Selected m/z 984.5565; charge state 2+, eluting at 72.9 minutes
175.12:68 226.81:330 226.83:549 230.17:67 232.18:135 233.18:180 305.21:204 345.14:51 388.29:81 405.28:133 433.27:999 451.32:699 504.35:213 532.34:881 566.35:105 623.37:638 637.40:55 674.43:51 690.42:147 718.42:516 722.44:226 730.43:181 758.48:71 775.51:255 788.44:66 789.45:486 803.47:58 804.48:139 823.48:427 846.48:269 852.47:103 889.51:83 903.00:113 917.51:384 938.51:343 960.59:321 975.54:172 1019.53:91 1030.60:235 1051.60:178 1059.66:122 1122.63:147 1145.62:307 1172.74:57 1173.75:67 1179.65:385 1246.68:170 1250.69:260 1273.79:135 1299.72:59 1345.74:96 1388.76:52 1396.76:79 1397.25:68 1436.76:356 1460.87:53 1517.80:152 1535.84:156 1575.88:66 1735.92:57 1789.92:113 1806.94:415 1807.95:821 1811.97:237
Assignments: 433.27 [b1], 532.34 [b2], 451.32 [y1], 623.37 [y3], 718.42 [b3], 789.45 [b4], 823.48 [y5], 1179.65 [y9], 917.51 [b6], 1436.76 [y11], 938.51 [y6], 1145.62 [b8], 846.48 [b5], 1250.69 [y10], 1030.60 [b7], 722.44 [y4], 504.35 [a2], 305.21 [intact tag], 1051.60 [y7], 975.54 [precursor-H2O++], 1246.68 [b9], 1535.84 [y12], 1517.80 [b12], 690.42 [a3], 1122.63 [y8], 405.28 [a1], 566.35 [y2], 1345.74 [b10], 889.51 [a6]
Rank 1: (tmtpro)-QVWAGAIDTVGDK(tmtpro) (0.99)
Modifications: a TMTpro tag on the N-terminus and a TMTpro tag on K13
Molecular formula: C76[13C]14H144N18[15N]4O26
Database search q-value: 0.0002
Probably co-isolated: (tmtpro)-TTPSIIAYTQDGETLVGQPAK(tmtpro)R (3+, m/z 985.55): 175.12 [y1], 775.51 [y4], 804.48 [b5], 960.59 [y6], 1059.66 [y7], 1172.74 [y8], 1273.79 [y9]

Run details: Proteins were subjected to digestion with trypsin. Recorded on Orbitrap Fusion Lumos.